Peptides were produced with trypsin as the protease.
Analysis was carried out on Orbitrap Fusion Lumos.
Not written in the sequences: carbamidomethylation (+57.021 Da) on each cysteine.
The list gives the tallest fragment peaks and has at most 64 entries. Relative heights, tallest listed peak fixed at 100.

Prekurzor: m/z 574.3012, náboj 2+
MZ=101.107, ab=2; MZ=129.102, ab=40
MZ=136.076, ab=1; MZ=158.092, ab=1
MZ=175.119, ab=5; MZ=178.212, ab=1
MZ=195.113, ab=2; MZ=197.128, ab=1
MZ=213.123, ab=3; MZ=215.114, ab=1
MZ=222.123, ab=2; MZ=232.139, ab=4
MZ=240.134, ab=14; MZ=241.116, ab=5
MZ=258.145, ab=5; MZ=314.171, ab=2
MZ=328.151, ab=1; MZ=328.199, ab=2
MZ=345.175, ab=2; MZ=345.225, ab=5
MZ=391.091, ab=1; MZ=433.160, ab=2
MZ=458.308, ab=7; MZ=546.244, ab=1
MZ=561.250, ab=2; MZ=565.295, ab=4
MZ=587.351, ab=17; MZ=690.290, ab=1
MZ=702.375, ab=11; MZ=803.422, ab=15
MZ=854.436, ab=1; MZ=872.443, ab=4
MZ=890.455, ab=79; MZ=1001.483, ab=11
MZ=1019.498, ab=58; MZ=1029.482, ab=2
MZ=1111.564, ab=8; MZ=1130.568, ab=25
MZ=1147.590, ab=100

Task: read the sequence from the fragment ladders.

The uncharged mass of the precursor at m/z 574.3012 (2+) is 1146.588 Da.

y series, reading in from the C-terminus, initial value water plus a proton (19.018):
y1 175.119: +156.101 = R
y2 232.139: +57.020 = G
y3 345.225: +113.086 = L/I
y4 458.308: +113.083 = L/I
y5 587.351: +129.043 = E
y6 702.375: +115.024 = D
y7 803.422: +101.047 = T
y8 890.455: +87.033 = S
y9 1019.498: +129.043 = E
Subtracting the last y ion from MH+: 128.10 = K

Start at 1.007 (a proton) and follow the b series from the N-terminus:
b2 258.145: +257.138 = possibly E + K, or R + T (order not shown)
b3 345.175: +87.030 = S
b5 561.250: +216.075 = possibly D + T, or E + S (order not shown)
b6 690.290: +129.040 = E

The peptide in the match is KESTDEILGR, at 1146.588 Da by calculation. These steps cannot tell L from I.

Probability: 0.99
Ion assignments:
- 175.119: y1
- 232.139: y2
- 345.225: y3
- 458.308: y4
- 587.351: y5
- 702.375: y6
- 803.422: y7
- 890.455: y8
- 1019.498: y9
- 258.145: b2
- 345.175: b3
- 561.250: b5
- 690.290: b6
- 158.092: y1-NH3
- 215.114: y2-NH3
- 328.199: y3-NH3
- 872.443: y8-H2O
- 1001.483: y9-H2O
- 240.134: b2-H2O
- 241.116: b2-NH3
- 328.151: b3-NH3
- 101.107: a1
- 565.295: precursor-H2O++
- 1147.590: precursor